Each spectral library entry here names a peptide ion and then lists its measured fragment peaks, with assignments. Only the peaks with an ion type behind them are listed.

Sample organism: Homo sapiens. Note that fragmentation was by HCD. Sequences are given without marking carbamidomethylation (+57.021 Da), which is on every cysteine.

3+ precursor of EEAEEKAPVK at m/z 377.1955
129.102	100	y(1)-18
130.086	54	y(1)-17
147.112	78	y(1)
169.134	23	internal PV-28
172.120	16	y(3)(2+)
173.092	36	internal EA-28
197.128	15	internal PV
201.086	51	internal EA
231.096	12	a(2)
241.081	68	b(2)-18
246.181	13	y(2)
259.091	12	b(2)
271.685	11	y(5)(2+)
312.119	31	b(3)-18
327.202	41	y(6)-18(2+)
330.128	13	b(3)
336.206	13	y(6)(2+)
343.233	82	y(3)
391.723	71	y(7)-18(2+)
400.727	14	y(7)(2+)
414.270	51	y(4)
436.246	79	y(8)(2+)
491.763	20	y(9)-18(2+)
542.366	17	y(5)
671.407	42	y(6)
Confidence: confident

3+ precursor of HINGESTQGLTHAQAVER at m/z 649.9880
110.071	75	imm H
175.118	17	y(1)
223.154	100	a(2)
251.148	70	b(2)
301.113	5	internal NGE
304.159	6	y(2)
347.180	17	b(3)-18
405.711	25	y(7)(2+)
474.264	20	y(4)
541.290	5	y(10)(2+)
551.258	5	b(5)
585.297	5	y(5)-17
596.808	5	y(11)-17(2+)
602.325	30	y(5)
673.359	52	y(6)
699.353	11	y(13)(2+)
699.858	13	y(13)(2+) iso1
792.376	9	y(15)(2+)
792.883	10	y(15)(2+) iso1
810.416	46	y(7)
849.412	29	y(16)(2+)
849.909	34	y(16)(2+) iso1
911.459	47	y(8)
924.419	11	b(9)
1024.543	13	y(9)
1081.568	34	y(10)
Confidence: confident